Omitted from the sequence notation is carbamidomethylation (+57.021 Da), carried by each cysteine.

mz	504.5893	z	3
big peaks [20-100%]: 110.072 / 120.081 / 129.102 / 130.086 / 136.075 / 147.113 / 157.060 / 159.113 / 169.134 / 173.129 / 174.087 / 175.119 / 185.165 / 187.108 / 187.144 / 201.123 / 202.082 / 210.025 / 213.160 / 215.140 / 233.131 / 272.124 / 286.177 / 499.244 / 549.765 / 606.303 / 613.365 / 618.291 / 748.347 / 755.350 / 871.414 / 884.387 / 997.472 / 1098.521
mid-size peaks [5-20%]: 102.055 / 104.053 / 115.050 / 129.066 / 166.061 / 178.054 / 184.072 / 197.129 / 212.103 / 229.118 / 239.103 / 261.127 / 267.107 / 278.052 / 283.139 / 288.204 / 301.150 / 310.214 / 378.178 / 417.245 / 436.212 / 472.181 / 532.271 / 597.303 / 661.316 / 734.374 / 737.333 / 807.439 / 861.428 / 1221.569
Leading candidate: NSVLTLEHPNMEK
How sure: 99%
Mods: none | Calculated monoisotopic mass: 1510.7450 Da | Mass error: +0.7 ppm | Intensity explained: 40% | Bond coverage: 8 of 12 | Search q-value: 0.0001 | Neutral mass: 1510.746 Da | Order not shown by the fragments: N1-S2, P9-E12
Interpreted peaks:
  618.291 y5
  110.072 immonium H
  129.102 y1-H2O
  147.113 y1
  549.765 y9²⁺
  755.350 y6
  202.082 b2
  1098.521 y9
  997.472 y8
  174.087 a2
  606.303 y10²⁺
  499.244 y8²⁺
  884.387 y7
  130.086 y1-NH3
  378.178 y6²⁺
  597.303 y10-H2O²⁺
  301.150 b3
  184.072 b2-H2O
  737.333 y6-H2O
  283.139 b3-H2O
  102.055 immonium E
  104.053 immonium M

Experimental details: The digestion used trypsin. Spectra were acquired by HCD fragmentation; the instrument was Q Exactive.